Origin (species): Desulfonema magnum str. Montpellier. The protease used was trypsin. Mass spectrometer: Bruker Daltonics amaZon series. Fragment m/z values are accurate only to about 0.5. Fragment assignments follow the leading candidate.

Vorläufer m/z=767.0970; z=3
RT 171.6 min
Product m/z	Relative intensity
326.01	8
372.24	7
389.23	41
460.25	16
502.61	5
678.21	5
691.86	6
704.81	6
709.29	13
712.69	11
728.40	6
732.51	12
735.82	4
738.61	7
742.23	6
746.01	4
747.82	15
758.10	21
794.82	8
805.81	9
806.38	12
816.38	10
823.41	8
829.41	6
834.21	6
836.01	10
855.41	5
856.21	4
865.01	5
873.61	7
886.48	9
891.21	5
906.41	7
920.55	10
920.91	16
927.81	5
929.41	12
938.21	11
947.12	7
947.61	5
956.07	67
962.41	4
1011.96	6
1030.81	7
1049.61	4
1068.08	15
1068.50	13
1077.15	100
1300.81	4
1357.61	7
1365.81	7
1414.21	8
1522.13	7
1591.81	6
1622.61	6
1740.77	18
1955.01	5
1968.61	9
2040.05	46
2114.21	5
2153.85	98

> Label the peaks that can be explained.
y3+ (389.23), y4+ (460.25), y7+ (816.38), y13++ (758.10), b12++ (691.86), b14++ (806.38), b15+ (1740.77), b16++ (920.91), b17++ (956.07), b18+ (2040.05), b19++ (1077.15), y3-NH3+ (372.24), b17-H2O++ (947.12), b19-H2O++ (1068.08)

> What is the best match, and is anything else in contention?
GTVIREEILEEITQEVAEIK
Probability: 99%